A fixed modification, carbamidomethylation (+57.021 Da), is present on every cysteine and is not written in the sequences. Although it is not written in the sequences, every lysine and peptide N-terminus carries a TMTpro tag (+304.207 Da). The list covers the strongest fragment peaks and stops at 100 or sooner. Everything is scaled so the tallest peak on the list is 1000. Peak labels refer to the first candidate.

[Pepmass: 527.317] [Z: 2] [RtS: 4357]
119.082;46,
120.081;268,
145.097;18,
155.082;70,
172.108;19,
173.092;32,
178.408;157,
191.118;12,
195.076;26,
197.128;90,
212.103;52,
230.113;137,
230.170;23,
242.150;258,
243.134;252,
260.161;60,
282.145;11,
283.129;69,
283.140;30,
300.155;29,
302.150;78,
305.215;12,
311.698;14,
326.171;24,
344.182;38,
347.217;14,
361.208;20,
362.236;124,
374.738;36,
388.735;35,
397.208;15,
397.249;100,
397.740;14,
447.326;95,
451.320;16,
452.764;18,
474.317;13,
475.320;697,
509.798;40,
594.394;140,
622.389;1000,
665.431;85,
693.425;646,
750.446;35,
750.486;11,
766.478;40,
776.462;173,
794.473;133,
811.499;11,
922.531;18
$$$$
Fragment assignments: 622.39 is b3 | 475.32 is b2 | 693.43 is b4 | 120.08 is imm. F | 242.15 is y2-H2O | 243.13 is y2-NH3 | 776.46 is b5-H2O | 594.39 is a3 | 230.11 is internal-TQ | 794.47 is b5 | 362.24 is b1 | 447.33 is a2 | 665.43 is a4 | 155.08 is internal-AT-H2O | 260.16 is y2 | 212.10 is internal-TQ-H2O | 766.48 is a5 | 344.18 is y3-NH3 | 173.09 is internal-AT | 361.21 is y3 | 145.10 is internal-AT-CO | 922.53 is b6 | 305.22 is intact tag
Likeliest peptide: GLFATQL
Assignment confidence: tentative
Other possibilities: GIFATQL [tentative]
Mass alone cannot separate the I and L versions.
Neutral mass: 1052.619 Da

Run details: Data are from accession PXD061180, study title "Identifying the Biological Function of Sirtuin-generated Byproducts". The sample originates from Homo sapiens. Sample conditions: strain: HCT116; material: cell lysate; extract: soluble fraction after 48-58 °C heat gradient; multiplexed treatments: water control, O-acetyl-ADP-ribose, ADP-ribose, nicotinamide, NAD, AMP (1 mM each). Digestion enzyme: trypsin. Instrument: Orbitrap Fusion Lumos (fragmentation by HCD).